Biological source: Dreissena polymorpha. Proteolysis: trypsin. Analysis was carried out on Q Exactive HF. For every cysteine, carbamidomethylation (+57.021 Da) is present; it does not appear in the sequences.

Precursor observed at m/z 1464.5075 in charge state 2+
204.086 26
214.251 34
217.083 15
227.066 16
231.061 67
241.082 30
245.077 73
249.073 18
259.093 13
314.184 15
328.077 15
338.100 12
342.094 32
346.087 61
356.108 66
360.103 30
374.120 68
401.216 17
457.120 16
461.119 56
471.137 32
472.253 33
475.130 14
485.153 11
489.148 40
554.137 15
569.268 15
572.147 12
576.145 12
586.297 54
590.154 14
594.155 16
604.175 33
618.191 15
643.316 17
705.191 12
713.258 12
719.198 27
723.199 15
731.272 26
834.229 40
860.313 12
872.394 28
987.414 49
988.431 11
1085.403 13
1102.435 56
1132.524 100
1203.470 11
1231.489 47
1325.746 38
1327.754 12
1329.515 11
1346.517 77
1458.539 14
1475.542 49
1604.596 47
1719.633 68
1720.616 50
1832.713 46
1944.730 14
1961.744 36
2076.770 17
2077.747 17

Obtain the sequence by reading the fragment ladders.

Charge 2+ and m/z 1464.5075 put the neutral mass of the precursor at 2927.000 Da.

y series (read from the C-terminus; start 19.018, water plus a proton):
y2 249.073: +230.055 = a mass that would fit D + D
y(n) 594.155: +345.082 = a gap, not read here
y(n) 723.199: +129.044 = E
Gap between the last y ion and the whole peptide (MH+): 2204.81 = a gap, not read here

b series, read from the N-terminus, starting from a proton (1.007):
b(n) 314.184: +313.177 = a gap, not read here
b(n) 401.216: +87.032 = S
b(n) 472.253: +71.037 = A
b(n) 586.297: +114.044 = N
b(n) 643.316: +57.019 = G
b(n) 872.394: +229.078 = a mass that would fit D + N
b(n) 987.414: +115.020 = D
b(n) 1102.435: +115.021 = D
b(n) 1231.489: +129.054 = E
b(n) 1346.517: +115.028 = D
b(n) 1475.542: +129.025 = E
b(n) 1604.596: +129.054 = E
b(n) 1719.633: +115.037 = D
b(n) 1832.713: +113.080 = L/I
b(n) 1961.744: +129.031 = E
b(n) 2076.770: +115.026 = D

b 2076.770 plus y 723.199 differs from the neutral mass plus two protons by 129.05 = E

Partial sequence: <gap 313.177>SANG<gap 229.078>DDEDEEDLEDEE<gap 345.082><gap 230.055>. Each L may be isoleucine.

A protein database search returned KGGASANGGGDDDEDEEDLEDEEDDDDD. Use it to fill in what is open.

The gap of 313.177 is KGGA, calculated 313.175.
The gap of 229.078 is GGD, calculated 229.070.
The gap of 345.082 is DDD, calculated 345.081.
The gap of 230.055 is DD, calculated 230.054.
Its calculated mass is 2926.998 Da, and the precursor gives 2927.000.

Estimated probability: 99%
Peak labels:
y2+	249.07
y5+	594.16
y6+	723.20
b4+	314.18
b5+	401.22
b6+	472.25
b7+	586.30
b8+	643.32
b11+	872.39
b12+	987.41
b13+	1102.44
b14+	1231.49
b15+	1346.52
b16+	1475.54
b17+	1604.60
b18+	1719.63
b18++	860.31
b19+	1832.71
b20+	1961.74
b21+	2076.77
y2-H2O+	231.06
y3-H2O+	346.09
y4-H2O+	461.12
y5-H2O+	576.15
y6-H2O+	705.19
y7-H2O+	834.23
b7-NH3+	569.27
b13-NH3+	1085.40
b16-NH3+	1458.54
b20-NH3+	1944.73
DE-CO internal	217.08
DE-H2O internal	227.07
EE-H2O internal	241.08
DE internal	245.08
EE internal	259.09
DDE-H2O internal	342.09
EDE-H2O internal	356.11
DDE internal	360.10
EDE internal	374.12
DDDE internal	475.13
DEDE internal	489.15